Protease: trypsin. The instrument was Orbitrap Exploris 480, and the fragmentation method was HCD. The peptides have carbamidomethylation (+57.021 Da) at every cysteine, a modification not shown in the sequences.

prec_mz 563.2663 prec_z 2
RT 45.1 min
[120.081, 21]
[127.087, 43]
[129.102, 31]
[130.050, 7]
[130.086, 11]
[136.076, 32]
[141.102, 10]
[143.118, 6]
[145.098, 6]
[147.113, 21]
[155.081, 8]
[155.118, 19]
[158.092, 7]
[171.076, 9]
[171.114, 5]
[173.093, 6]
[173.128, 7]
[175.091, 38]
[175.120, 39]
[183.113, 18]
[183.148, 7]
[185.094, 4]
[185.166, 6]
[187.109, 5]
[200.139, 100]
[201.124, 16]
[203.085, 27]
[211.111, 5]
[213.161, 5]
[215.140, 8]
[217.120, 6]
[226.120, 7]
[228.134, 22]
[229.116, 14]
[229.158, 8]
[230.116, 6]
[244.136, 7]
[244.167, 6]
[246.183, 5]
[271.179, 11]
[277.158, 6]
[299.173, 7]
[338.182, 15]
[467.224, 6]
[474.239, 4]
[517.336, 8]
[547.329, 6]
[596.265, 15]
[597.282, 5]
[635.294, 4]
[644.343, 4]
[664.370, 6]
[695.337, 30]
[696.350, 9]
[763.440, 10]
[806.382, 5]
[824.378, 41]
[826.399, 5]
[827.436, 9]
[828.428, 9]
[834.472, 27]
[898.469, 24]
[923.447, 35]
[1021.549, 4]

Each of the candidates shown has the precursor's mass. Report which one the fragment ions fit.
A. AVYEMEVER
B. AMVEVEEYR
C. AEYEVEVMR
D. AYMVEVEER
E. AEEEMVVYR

It is B, AMVEVEEYR. Matched b and y ion counts: 2 for A, 8 for B, 1 for C, 1 for D and 2 for E.

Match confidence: 0.99
Peak identities:
y6	824.378
y1	175.120
a2	175.091
y7	923.447
immonium Y	136.076
y5	695.337
b2	203.085
y4	596.265
y2	338.182
y1-NH3	158.092
y3	467.224